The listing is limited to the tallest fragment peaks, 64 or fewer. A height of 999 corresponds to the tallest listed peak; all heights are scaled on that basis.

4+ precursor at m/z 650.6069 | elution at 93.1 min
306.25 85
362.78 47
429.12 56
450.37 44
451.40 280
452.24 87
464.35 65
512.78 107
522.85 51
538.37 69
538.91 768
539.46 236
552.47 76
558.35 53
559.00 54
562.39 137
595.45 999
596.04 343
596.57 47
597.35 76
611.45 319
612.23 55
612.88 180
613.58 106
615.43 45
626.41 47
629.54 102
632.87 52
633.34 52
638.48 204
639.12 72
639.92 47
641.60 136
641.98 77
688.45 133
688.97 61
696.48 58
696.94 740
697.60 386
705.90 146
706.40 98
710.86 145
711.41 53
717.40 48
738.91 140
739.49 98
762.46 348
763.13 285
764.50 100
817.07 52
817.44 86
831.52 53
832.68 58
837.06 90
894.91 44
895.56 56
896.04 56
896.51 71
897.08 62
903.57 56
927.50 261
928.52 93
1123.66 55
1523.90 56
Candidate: [TMTpro]-AC[Carbamidomethyl]LDYPVTSVLPPASLC[Carbamidomethyl]K[TMTpro]
Reliability: confident
Modifications: a TMTpro tag on the N-terminus, carbamidomethylation on C2, carbamidomethylation on C17 and a TMTpro tag on K18; Calculated monoisotopic mass: 2598.4047 Da; Precursor mass error: -2.4 ppm; Backbone bonds with an ion: 10 of 17; Source protein: Pituitary tumor-transforming gene 1 protein-interacting protein (PTTG1IP, P53801); Residues: 65-82; Organism: Homo sapiens; Neutral mass: 2598.398 Da
Assignments:
306.25 85 y2^2
362.78 47 y3^2
429.12 56 n/a
450.37 44 n/a
451.40 280 y1
452.24 87 y1 isotope
464.35 65 n/a
512.78 107 b6^2
522.85 51 n/a
538.37 69 n/a
538.91 768 y7^2
539.46 236 n/a
552.47 76 n/a
558.35 53 n/a
559.00 54 n/a
562.39 137 b7^2
595.45 999 y8^2
596.04 343 n/a
596.57 47 n/a
597.35 76 n/a
611.45 319 y2
612.23 55 n/a
612.88 180 b8^2
613.58 106 n/a
615.43 45 n/a
626.41 47 n/a
629.54 102 n/a
632.87 52 n/a
633.34 52 n/a
638.48 204 n/a
639.12 72 n/a
639.92 47 n/a
641.60 136 n/a
641.98 77 n/a
688.45 133 y10^2
688.97 61 n/a
696.48 58 n/a
696.94 740 b10-H2O^2
697.60 386 n/a
705.90 146 b10^2
706.40 98 n/a
710.86 145 n/a
711.41 53 n/a
717.40 48 n/a
738.91 140 y11^2
739.49 98 n/a
762.46 348 b11^2
763.13 285 n/a
764.50 100 b4
817.07 52 n/a
817.44 86 n/a
831.52 53 n/a
832.68 58 n/a
837.06 90 y13^2
894.91 44 n/a
895.56 56 n/a
896.04 56 n/a
896.51 71 n/a
897.08 62 n/a
903.57 56 n/a
927.50 261 b5
928.52 93 b5 isotope
1123.66 55 b7
1523.90 56 b11

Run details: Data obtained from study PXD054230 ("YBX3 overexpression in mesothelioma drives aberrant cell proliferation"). The biological source of the sample is Homo sapiens. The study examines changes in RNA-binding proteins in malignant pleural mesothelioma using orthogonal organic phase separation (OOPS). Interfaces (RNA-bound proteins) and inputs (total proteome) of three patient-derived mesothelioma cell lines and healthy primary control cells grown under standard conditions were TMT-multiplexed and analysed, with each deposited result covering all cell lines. Conditions of this sample: material: cultured cells; extract: OOPS interface (RNA-bound proteins); mixed conditions: mesothelioma patient-derived cell lines 7T, 8T, 13T and healthy primary control cells. The peptides come from proteins digested with trypsin. Measured on Orbitrap Fusion Lumos (CID). MS2 resolution: low (0.5 m/z tolerance).